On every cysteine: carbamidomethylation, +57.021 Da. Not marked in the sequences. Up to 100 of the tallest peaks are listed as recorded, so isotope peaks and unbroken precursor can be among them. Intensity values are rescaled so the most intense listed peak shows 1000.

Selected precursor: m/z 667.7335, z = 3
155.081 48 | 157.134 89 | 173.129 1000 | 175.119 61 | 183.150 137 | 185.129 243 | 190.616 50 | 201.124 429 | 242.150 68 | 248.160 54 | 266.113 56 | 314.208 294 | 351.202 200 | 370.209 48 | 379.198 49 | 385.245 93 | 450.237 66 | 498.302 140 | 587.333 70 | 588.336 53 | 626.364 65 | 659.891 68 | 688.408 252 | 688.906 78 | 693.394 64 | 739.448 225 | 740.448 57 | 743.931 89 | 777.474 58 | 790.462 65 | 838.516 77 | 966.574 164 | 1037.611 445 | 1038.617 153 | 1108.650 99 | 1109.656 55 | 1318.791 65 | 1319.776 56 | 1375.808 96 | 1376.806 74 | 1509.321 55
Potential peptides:
* SLLALQGPLAAQVLQHLTK 99%
PTMs: none
Molecular formula: C91H157N25O25
Explained intensity: 78%
From protein: Aminomethyltransferase (KK1_017309, A0A151T6T4)
Protein positions: 181-199
Organism: Cajanus cajan
Measured neutral mass: 2000.179 Da
Peak assignments: 155.081 [int(GP)] | 157.134 [int(LA-CO)] | 173.129 [a2] | 185.129 [int(LA)] | 201.124 [b2] | 242.150 [int(LQ)] | 248.160 [y2] | 314.208 [b3] | 370.209 [int(ALQG)] | 385.245 [b4] | 498.302 [y4] | 626.364 [y5] | 659.891 [y12^2+] | 688.408 [y13^2+] | 688.906 [y13^2+ 13C] | 739.448 [y6] | 740.448 [y6 13C] | 743.931 [y14-NH3^2+] | 838.516 [y7] | 966.574 [y8] | 1037.611 [y9] | 1038.617 [y9 13C] | 1108.650 [y10] | 1109.656 [y10 13C] | 1318.791 [y12]

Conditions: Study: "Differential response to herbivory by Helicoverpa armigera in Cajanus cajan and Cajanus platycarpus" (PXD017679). The sample was taken from Cajanus cajan. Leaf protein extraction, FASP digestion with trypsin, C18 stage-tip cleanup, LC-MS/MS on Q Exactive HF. Sample conditions: material: leaf. Proteins were proteolysed with trypsin. Instrument = Q Exactive HF.